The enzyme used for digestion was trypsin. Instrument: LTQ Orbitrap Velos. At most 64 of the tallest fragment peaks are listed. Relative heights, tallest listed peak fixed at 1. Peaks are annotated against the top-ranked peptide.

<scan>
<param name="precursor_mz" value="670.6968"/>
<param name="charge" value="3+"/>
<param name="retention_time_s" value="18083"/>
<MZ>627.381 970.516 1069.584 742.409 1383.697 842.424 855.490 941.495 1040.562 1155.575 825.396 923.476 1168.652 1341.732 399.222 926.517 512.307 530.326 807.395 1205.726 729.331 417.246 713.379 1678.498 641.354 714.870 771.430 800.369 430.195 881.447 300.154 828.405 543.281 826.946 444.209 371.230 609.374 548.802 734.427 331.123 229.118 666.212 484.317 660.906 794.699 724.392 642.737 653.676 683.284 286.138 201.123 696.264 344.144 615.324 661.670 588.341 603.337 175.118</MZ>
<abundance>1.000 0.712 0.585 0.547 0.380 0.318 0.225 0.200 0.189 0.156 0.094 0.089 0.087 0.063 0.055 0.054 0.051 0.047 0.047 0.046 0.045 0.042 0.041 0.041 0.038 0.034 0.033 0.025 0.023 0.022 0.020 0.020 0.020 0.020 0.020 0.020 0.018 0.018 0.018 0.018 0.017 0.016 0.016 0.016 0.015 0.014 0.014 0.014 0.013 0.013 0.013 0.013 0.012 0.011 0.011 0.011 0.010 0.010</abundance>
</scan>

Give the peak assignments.
y(1)	175.118
y(3)	417.246
y(4)	530.326
y(5)	627.381
y(6)	742.409
y(7)	855.490
y(8)	970.516
y(9)	1069.584
y(10)	1168.652
b(3)	300.154
b(4)	399.222
b(5)	512.307
b(7)	713.379
b(8)	842.424
b(9)	941.495
b(10)	1040.562
b(11)	1155.575
b(13)	1383.697
y(5)-H2O	609.374
y(6)-H2O	724.392
b(8)-NH3	825.396
b(9)-H2O	923.476
a(4)	371.230
int. LS	201.123
int. EV	229.118
int. GEV	286.138
int. SNE	331.123
int. DLD	344.144
int. LSNE	444.209

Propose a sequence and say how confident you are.
1. IGEVLSNEVVDLDPILER, probability 99%

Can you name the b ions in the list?
b3, b4, b5, b7, b8, b9, b10, b11 and b13.

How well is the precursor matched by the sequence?
theoretical_mz=670.6966; error=+0.2 ppm.

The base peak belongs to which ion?
The annotation at m/z 627.381 is y(5), which stands for the last 5 residues (PILER), charge 1+.